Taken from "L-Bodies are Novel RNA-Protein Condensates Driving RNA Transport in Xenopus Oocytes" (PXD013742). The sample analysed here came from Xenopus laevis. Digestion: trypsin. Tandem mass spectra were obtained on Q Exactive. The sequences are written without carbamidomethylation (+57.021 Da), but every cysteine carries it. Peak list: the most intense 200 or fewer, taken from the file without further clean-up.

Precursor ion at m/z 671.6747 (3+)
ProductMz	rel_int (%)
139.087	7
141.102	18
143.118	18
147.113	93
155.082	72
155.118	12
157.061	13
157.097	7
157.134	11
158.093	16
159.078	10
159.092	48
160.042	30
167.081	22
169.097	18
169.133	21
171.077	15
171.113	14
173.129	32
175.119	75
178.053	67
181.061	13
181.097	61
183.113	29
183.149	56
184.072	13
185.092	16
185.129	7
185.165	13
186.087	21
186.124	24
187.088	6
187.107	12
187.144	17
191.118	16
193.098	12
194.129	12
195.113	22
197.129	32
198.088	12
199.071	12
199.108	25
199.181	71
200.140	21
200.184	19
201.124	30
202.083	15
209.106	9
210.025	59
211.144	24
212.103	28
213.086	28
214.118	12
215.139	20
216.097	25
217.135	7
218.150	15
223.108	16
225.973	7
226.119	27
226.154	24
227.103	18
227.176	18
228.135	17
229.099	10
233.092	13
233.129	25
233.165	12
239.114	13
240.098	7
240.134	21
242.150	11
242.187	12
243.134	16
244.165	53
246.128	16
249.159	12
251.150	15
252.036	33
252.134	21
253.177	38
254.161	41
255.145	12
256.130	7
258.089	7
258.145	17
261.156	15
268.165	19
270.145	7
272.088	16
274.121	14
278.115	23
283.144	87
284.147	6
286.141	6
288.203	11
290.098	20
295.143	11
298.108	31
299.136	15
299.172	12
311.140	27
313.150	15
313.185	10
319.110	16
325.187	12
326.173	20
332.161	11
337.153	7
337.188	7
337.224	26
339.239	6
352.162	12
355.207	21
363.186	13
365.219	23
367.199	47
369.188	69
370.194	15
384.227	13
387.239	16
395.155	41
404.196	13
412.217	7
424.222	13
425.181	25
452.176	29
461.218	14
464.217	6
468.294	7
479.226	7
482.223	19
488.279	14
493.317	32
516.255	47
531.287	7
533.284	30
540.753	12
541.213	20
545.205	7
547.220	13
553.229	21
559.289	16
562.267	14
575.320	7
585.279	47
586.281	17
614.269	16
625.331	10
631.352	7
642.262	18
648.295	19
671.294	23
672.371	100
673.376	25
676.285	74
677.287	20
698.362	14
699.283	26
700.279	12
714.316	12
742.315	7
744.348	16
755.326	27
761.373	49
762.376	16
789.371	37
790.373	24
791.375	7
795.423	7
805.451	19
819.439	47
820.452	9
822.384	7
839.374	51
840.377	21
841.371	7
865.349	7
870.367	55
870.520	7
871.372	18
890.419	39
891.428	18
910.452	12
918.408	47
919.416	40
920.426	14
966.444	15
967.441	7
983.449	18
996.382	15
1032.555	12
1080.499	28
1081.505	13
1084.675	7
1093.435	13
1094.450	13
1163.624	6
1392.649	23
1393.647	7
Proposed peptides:
1. GAPGPLKPTNPLDCLDGYK 0.90
Modified residues: only the fixed ones
Monoisotopic mass: 2012.0037 Da
Intensity explained: 11%
Species: Xenopus laevis
Measured neutral mass: 2012.002 Da
Peak identities: 147.113: y1; 226.119: b3; 255.145: a4; 283.144: b4; 284.147: b4 iso1; 367.199: y3; 464.217: y4-H2O; 482.223: y4; 540.753: y9^2; 648.295: y11^2; 870.367: y7; 871.372: y7 iso1; 983.449: y8; 1080.499: y9; 1081.505: y9 iso1; 1392.649: y12; 1393.647: y12 iso1